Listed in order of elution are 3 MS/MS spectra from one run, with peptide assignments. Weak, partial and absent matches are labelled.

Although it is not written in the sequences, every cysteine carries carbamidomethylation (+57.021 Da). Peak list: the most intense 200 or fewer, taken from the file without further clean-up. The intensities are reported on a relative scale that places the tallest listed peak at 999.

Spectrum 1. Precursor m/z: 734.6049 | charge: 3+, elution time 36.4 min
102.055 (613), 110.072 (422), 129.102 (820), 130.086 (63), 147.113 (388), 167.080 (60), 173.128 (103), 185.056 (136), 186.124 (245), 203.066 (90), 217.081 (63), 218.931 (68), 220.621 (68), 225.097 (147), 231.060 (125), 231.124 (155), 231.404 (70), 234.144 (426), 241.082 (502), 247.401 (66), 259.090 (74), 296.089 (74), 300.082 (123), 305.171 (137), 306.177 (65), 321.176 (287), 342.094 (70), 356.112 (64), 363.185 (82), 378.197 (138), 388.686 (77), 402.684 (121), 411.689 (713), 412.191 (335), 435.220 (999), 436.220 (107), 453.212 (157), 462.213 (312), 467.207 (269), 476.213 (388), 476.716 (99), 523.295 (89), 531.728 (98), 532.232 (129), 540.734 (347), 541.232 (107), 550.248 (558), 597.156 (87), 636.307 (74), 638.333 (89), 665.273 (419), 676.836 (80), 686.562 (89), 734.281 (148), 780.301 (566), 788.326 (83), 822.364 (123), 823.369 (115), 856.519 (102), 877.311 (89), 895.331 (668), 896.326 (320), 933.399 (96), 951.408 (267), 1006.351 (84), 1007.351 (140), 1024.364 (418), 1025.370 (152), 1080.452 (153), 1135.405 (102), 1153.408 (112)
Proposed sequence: GKHSLDS(+79.97)DEEEDDDDGGSSK [0.85]; GKHS(+79.97)LDSDEEEDDDDGGSSK [0.10]
The peaks do not settle the modification site.
Elemental formula: C81H125N24O46P | Source protein: CD2 antigen cytoplasmic tail-binding protein 2 (CD2BP2, O95400)
Assignments under the best match: 102.055 -> E immonium, 110.072 -> H immonium, 129.102 -> y1-H2O, 130.086 -> y1-NH3, 147.113 -> y1, 186.124 -> b2, 203.066 -> int. DD-CO, 225.097 -> int. HS, 231.060 -> int. DD, 234.144 -> y2, 241.082 -> int. EE-H2O, 259.090 -> int. EE, 305.171 -> b3-H2O, 306.177 -> b3-H2O 13C, 321.176 -> y3, 378.197 -> y4, 411.689 -> b8-H3PO4^2+, 412.191 -> b8-H3PO4^2+ 13C, 435.220 -> y5, 436.220 -> y5 13C, 453.212 -> int. HSLD, 476.213 -> b9-H3PO4^2+, 476.716 -> b9-H3PO4^2+ 13C, 523.295 -> b5, 532.232 -> y6-H2O, 540.734 -> b10-H3PO4^2+, 541.232 -> b10-H3PO4^2+ 13C, 550.248 -> y6, 638.333 -> b6, 665.273 -> y7, 780.301 -> y8, 822.364 -> b8-H3PO4, 823.369 -> b8-H3PO4 13C, 877.311 -> y9-H2O, 895.331 -> y9, 951.408 -> b9-H3PO4, 1006.351 -> y10-H2O, 1007.351 -> y10-NH3, 1024.364 -> y10, 1025.370 -> y10 13C, 1080.452 -> b10-H3PO4, 1135.405 -> y11-H2O, 1153.408 -> y11

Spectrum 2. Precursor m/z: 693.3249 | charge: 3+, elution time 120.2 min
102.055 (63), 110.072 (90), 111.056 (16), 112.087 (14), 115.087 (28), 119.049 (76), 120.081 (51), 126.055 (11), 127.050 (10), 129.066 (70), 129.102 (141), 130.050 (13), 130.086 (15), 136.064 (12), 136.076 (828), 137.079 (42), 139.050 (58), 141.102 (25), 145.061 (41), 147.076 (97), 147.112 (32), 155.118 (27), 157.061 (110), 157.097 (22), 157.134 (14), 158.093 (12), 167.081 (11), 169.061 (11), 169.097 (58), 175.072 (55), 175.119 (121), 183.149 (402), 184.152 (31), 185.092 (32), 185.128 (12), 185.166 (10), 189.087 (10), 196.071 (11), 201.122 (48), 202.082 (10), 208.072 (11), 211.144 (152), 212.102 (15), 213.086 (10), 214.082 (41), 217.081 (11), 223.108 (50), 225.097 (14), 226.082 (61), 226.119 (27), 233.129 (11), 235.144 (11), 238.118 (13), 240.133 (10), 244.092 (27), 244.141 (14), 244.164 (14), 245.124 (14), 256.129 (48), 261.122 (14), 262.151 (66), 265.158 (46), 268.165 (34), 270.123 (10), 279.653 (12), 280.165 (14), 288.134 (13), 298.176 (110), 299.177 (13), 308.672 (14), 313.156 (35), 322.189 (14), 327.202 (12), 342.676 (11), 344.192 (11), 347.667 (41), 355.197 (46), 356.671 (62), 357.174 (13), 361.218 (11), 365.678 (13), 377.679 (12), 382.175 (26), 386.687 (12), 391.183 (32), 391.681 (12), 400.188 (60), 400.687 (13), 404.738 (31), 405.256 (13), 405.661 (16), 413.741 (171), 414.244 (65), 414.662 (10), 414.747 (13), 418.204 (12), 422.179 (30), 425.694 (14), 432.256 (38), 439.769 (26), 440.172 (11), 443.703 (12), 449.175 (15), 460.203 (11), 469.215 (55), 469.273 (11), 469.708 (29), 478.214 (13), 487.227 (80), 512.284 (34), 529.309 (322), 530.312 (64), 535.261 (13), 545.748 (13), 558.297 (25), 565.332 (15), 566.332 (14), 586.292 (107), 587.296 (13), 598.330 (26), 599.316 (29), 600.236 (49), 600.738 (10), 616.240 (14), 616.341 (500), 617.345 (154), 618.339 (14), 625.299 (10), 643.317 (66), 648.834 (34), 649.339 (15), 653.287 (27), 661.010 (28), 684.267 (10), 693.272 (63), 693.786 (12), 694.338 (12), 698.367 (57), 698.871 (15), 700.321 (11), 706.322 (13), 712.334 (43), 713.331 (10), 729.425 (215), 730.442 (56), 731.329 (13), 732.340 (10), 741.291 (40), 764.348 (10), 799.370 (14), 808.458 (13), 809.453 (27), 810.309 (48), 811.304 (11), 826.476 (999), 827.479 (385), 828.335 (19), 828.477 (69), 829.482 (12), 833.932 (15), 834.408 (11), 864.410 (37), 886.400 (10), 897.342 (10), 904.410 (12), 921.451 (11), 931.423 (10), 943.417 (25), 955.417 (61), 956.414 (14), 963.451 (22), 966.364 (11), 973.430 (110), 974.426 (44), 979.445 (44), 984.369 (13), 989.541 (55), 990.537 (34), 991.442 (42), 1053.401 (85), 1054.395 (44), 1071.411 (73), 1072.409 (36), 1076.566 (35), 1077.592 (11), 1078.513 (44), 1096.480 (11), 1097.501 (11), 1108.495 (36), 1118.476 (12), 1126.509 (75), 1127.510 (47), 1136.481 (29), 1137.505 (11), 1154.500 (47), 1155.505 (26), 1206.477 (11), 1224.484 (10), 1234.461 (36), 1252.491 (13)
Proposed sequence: S(+79.97)RSSSVGSSSSYPISPAVSR [0.30]; SRS(+79.97)SSVGSSSSYPISPAVSR [0.25]; SRSSS(+79.97)VGSSSSYPISPAVSR [0.25]; SRSS(+79.97)SVGSSSSYPISPAVSR [0.20]
The peaks do not settle the modification site.
Source protein: Plectin (PLEC, Q15149)
Assignments under the best match: 112.087 -> R-NH3 immonium, 127.050 -> int. GS-H2O, 129.102 -> int. VG-CO, 136.076 -> Y immonium, 137.079 -> Y immonium 13C, 141.102 -> int. PA-CO, 145.061 -> int. GS, 147.076 -> int. SS-CO, 157.061 -> int. SS-H2O, 157.097 -> int. VG, 158.093 -> y1-NH3, 167.081 -> int. SP-H2O, 169.097 -> int. PA, 175.072 -> int. SS, 175.119 -> y1, 183.149 -> int. PI-CO, 184.152 -> int. PI-CO 13C, 185.092 -> int. SP, 201.122 -> int. IS, 211.144 -> int. PI, 233.129 -> int. YP-CO, 238.118 -> int. SPA-H2O, 244.141 -> y2-H2O, 245.124 -> y2-NH3, 256.129 -> int. SPA, 261.122 -> int. YP, 262.151 -> y2, 265.158 -> y5^2+, 268.165 -> int. PAV, 280.165 -> int. PIS-H2O, 298.176 -> int. PIS, 299.177 -> int. PIS 13C, 308.672 -> y6^2+, 344.192 -> y3-NH3, 355.197 -> int. SPAV, 361.218 -> y3, 365.678 -> b8-H3PO4^2+, 404.738 -> y8-H2O^2+, 405.661 -> b8-H2O^2+, 413.741 -> y8^2+, 414.244 -> y4-H2O, 414.662 -> b8^2+, 418.204 -> int. RSSS, 432.256 -> y4, 449.175 -> b9-H2O^2+, 487.227 -> b5-H3PO4, 512.284 -> y5-NH3, 529.309 -> y5, 530.312 -> y5 13C, 565.332 -> int. PISPAV, 586.292 -> b6-H3PO4, 587.296 -> b6-H3PO4 13C, 598.330 -> y6-H2O, 599.316 -> y6-NH3, 616.341 -> y6, 617.345 -> y6 13C, 643.317 -> b7-H3PO4, 684.267 -> b6, 729.425 -> y7, 741.291 -> b7, 809.453 -> y8-NH3, 810.309 -> b8-H2O, 826.476 -> y8, 827.479 -> y8 13C, 828.477 -> y8 13C2, 829.482 -> y8 13C3, 834.408 -> y17^2+, 897.342 -> b9-H2O, 904.410 -> b10-H3PO4, 943.417 -> b19-H2O^2+, 984.369 -> b10-H2O, 989.541 -> y9, 990.537 -> y9 13C, 991.442 -> b11-H3PO4, 1071.411 -> b11-H2O, 1072.409 -> b11-H2O 13C, 1076.566 -> y10, 1154.500 -> b12-H3PO4, 1155.505 -> b12-H3PO4 13C, 1224.484 -> a12, 1252.491 -> b12

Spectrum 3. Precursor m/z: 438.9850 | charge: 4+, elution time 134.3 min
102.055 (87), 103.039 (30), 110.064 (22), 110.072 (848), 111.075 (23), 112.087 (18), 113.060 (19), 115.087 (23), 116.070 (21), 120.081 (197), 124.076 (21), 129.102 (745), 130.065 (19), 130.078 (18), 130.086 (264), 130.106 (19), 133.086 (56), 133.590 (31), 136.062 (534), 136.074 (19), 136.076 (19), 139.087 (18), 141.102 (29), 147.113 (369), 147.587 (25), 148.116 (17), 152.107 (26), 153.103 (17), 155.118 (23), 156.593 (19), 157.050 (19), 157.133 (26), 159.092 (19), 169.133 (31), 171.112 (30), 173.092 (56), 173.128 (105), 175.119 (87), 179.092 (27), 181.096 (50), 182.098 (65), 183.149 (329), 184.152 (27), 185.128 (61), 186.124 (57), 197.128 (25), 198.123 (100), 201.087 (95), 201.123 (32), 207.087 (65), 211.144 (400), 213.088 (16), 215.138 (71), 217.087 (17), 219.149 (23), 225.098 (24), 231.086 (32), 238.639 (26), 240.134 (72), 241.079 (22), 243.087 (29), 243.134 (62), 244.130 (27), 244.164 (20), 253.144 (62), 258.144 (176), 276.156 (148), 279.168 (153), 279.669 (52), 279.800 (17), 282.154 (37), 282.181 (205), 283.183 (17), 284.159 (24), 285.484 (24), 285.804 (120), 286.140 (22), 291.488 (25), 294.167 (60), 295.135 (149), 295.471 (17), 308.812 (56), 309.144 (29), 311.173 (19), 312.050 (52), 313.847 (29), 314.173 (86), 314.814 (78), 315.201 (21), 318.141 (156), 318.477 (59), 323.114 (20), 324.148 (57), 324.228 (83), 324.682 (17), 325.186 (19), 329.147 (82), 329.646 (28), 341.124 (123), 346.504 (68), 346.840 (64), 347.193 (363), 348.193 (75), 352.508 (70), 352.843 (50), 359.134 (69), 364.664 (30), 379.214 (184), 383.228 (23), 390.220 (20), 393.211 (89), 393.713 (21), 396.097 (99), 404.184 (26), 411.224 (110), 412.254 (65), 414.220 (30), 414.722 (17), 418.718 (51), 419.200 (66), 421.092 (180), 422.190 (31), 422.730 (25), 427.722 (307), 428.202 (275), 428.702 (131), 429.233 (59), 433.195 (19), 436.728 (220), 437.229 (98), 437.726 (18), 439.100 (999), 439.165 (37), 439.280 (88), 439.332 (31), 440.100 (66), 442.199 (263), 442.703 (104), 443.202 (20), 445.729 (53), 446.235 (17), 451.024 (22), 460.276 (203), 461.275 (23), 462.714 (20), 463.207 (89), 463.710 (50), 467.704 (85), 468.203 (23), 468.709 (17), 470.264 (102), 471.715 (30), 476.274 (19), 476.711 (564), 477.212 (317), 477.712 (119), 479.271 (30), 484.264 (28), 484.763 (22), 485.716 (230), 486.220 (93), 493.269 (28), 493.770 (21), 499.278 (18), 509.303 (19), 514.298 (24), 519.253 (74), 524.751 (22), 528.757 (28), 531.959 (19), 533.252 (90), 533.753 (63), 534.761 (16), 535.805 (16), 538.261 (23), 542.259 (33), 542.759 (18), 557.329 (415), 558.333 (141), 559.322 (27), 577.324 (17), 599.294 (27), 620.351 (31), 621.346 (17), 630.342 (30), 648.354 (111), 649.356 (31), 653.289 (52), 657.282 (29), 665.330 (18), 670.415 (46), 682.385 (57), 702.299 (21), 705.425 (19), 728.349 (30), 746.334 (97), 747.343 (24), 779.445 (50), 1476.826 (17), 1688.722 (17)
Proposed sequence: HRS(+79.97)LTAHSLLPLAEK [0.95]
Elemental formula: C74H126N23O24P | Source protein: Ras GTPase-activating-like protein IQGAP3 (IQGAP3, Q86VI3)
Assignments: 102.055 -> E immonium, 110.072 -> H immonium, 111.075 -> H immonium 13C, 112.087 -> R-NH3 immonium, 129.102 -> y1-H2O, 130.086 -> y1-NH3, 147.113 -> y1, 147.587 -> b2^2+, 148.116 -> y1 13C, 157.133 -> int. LA-CO, 173.092 -> int. TA, 173.128 -> int. SL-CO, 182.098 -> b3-H3PO4^2+, 183.149 -> int. LP-CO, 184.152 -> int. LP-CO 13C, 185.128 -> int. LA, 197.128 -> int. LT-H2O, 201.087 -> int. AE, 201.123 -> int. SL, 207.087 -> int. HS-H2O, 211.144 -> int. LP, 215.138 -> int. LT, 225.098 -> int. HS, 231.086 -> b3^2+, 238.639 -> b4-H3PO4^2+, 258.144 -> y2-H2O, 276.156 -> y2, 279.168 -> y5^2+, 279.669 -> y5^2+ 13C, 282.181 -> int. PLA, 283.183 -> int. PLA 13C, 294.167 -> b2, 295.135 -> b7^3+, 295.471 -> b7^3+ 13C, 314.173 -> int. LAE, 324.148 -> b8^3+, 324.228 -> int. LLP, 324.682 -> b6-H3PO4^2+, 329.147 -> b5-H2O^2+, 329.646 -> b5-H2O^2+ 13C, 347.193 -> y3, 348.193 -> y3 13C, 364.664 -> b6-H2O^2+, 393.211 -> b7-H3PO4^2+, 393.713 -> b7-H3PO4^2+ 13C, 411.224 -> int. PLAE, 433.195 -> b7-H2O^2+, 436.728 -> b8-H3PO4^2+, 437.229 -> b8-H3PO4^2+ 13C, 442.199 -> b7^2+, 442.703 -> b7^2+ 13C, 443.202 -> b7^2+ 13C2, 460.276 -> y4, 461.275 -> y4 13C, 476.274 -> b4-H3PO4, 476.711 -> b8-H2O^2+, 477.212 -> b8-H2O^2+ 13C, 477.712 -> b8-H2O^2+ 13C2, 485.716 -> b8^2+, 486.220 -> b8^2+ 13C, 533.252 -> b9-H2O^2+, 533.753 -> b9-H2O^2+ 13C, 542.259 -> b9^2+, 542.759 -> b9^2+ 13C, 557.329 -> y5, 558.333 -> y5 13C, 577.324 -> b5-H3PO4, 648.354 -> b6-H3PO4, 649.356 -> b6-H3PO4 13C, 657.282 -> b5-H2O, 670.415 -> y6, 746.334 -> b6, 747.343 -> b6 13C

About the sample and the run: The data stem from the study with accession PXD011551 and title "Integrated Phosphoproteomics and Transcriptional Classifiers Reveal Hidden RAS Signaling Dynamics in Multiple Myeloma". Taxonomy: Homo sapiens. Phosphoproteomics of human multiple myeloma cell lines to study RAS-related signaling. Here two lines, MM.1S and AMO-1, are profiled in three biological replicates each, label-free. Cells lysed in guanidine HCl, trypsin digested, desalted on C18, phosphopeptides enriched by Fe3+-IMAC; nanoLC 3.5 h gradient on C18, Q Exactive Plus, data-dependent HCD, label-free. Digestion: trypsin. Instrument and fragmentation method: Q Exactive Plus, HCD.